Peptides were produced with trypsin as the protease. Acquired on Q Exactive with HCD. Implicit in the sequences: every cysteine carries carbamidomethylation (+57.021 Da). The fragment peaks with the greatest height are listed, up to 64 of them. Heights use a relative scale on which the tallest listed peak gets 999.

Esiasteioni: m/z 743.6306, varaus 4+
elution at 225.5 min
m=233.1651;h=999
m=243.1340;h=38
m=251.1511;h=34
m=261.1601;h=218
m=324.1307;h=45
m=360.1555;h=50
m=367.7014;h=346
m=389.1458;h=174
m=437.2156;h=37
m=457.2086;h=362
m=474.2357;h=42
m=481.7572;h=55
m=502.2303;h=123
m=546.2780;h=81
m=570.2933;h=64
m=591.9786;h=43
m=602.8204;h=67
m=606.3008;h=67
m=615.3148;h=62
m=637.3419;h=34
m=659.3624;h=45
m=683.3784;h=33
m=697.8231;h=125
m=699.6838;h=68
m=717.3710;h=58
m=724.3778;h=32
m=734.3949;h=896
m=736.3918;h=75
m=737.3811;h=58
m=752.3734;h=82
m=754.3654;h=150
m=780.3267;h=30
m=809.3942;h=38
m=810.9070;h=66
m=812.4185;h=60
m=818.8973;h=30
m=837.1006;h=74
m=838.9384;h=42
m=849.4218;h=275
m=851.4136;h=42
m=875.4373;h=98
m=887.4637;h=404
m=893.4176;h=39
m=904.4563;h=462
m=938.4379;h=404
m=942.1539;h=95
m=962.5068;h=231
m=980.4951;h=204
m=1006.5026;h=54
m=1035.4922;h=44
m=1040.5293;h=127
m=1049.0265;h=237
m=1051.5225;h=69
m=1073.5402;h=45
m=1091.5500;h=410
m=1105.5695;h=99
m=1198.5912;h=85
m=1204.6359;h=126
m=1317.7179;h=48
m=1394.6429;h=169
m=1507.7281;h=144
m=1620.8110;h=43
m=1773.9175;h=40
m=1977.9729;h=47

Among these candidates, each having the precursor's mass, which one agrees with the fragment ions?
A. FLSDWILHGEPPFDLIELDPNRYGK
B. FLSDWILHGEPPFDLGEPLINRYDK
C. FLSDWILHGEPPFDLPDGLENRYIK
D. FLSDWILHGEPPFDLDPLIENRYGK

FLSDWILHGEPPFDLIELDPNRYGK, candidate A. Counting the matched b and y ions gives 27 for A, 19 for B, 19 for C and 20 for D.

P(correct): 99%
Labelled peaks:
233.1651 → a2
243.1340 → internal IE
251.1511 → internal LH
261.1601 → b2
324.1307 → internal HGE
360.1555 → internal PFD
367.7014 → y6(2+)
389.1458 → internal SDW
437.2156 → internal LHGE
457.2086 → internal PPFD
481.7572 → y8(2+)
502.2303 → internal LSDW
546.2780 → y9(2+)
570.2933 → internal PPFDL
591.9786 → y15(3+)
602.8204 → y10(2+)
637.3419 → y5
659.3624 → y11(2+)
683.3784 → internal PPFDLI
699.6838 → y18(3+)
717.3710 → y6-NH3
734.3949 → y6
737.3811 → y19(3+)
818.8973 → b14-H2O(2+)
837.1006 → y21(3+)
838.9384 → y14(2+)
849.4218 → y7
875.4373 → y22(3+)
887.4637 → y15(2+)
904.4563 → y23(3+)
942.1539 → y24(3+)
962.5068 → y8
980.4951 → y17(2+)
1049.0265 → y18(2+)
1073.5402 → y9-H2O
1091.5500 → y9
1105.5695 → y19(2+)
1198.5912 → b10
1204.6359 → y10
1317.7179 → y11
1773.9175 → y15